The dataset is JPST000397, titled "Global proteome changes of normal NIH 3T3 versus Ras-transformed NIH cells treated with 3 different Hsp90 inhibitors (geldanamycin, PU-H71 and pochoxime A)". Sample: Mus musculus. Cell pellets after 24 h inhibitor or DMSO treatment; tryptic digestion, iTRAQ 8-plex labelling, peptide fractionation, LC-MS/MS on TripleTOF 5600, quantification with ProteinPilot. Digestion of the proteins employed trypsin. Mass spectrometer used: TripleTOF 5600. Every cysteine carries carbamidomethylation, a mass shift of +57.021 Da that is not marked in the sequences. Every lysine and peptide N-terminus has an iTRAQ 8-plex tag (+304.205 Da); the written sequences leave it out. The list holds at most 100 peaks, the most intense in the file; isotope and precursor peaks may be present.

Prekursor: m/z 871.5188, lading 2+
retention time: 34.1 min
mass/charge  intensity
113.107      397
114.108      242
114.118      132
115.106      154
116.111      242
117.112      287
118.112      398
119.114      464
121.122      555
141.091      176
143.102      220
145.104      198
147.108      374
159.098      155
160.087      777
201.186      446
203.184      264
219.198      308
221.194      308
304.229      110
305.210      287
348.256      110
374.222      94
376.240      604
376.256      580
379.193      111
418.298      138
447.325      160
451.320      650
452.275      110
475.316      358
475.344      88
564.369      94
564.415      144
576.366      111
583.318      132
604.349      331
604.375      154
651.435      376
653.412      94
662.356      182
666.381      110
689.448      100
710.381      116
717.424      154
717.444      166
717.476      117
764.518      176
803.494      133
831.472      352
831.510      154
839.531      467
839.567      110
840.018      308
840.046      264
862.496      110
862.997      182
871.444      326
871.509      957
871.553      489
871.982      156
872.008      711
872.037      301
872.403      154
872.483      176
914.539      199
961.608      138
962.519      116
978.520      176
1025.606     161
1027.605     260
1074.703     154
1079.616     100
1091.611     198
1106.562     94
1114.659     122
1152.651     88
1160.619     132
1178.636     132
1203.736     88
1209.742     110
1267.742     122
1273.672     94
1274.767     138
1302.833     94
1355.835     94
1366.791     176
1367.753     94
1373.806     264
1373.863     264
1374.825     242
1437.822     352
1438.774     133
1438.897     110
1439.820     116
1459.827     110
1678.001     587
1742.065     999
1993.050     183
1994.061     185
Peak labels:
451.320: y1
651.435: y3
764.518: y4
1025.606: y6
1267.742: y8
1366.791: y9
376.256: b1
475.316: b2
604.349: b3
717.444: b4
831.472: b5
978.520: b6
1091.611: b7
1178.636: b8
1027.605: b7-CH4SO
1160.619: b8-H2O
348.256: a1
447.325: a2
576.366: a3
689.448: a4
803.494: a5
862.997: parent-NH3^2+
305.210: intact tag
113.107: reporter ion
114.108: reporter ion
114.118: reporter ion
115.106: reporter ion
116.111: reporter ion
117.112: reporter ion
118.112: reporter ion
119.114: reporter ion
121.122: reporter ion
Candidate peptides:
  AVELNM[Oxidation]ISLK | high
Formula: C63[13C]14H136N18[15N]2O22S | Matched intensity: 35% | Backbone bonds with an ion: 9 of 9 | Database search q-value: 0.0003 | Source protein: Phosphoserine aminotransferase (Psat1, Q99K85) | Protein positions: 324-333